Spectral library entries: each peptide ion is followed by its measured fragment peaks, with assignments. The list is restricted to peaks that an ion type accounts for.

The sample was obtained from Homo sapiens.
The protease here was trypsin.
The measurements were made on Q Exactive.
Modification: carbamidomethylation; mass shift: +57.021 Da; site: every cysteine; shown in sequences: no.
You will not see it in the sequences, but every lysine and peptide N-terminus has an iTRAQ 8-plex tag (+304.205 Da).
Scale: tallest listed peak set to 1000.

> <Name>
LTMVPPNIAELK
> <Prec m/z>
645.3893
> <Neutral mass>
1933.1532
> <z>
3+
       m/z  Abundance        ion
   102.055         62 E immonium
   104.053         57 M immonium
   195.113         58 internal PP
   197.128         46 internal VP
   201.087         55 internal AE
   212.103        211 internal PN
   305.210        245 intact tag
   309.156        525 internal PPN
   325.188         82 internal PNI
   390.299        122         a1
   418.294        633         b1
   422.241        179 internal PPNI
   451.315        684         y1
   501.331        236     b2-H2O
   519.342        277         b2
   564.400        342         y2
   584.850         31   y8-NH3++
   593.360        249       y8++
   622.314         65 internal PPNIAE
   632.372        224     b3-H2O
   650.382        750         b3
   675.432         66     y3-H2O
   693.443        170         y3
   721.456        173         a4
   731.441         39     b4-H2O
   749.450       1000         b4
   764.479        241         y4
   877.568         46         y5
  1057.600        147         b7
  1088.652         35         y7
Conf.: firm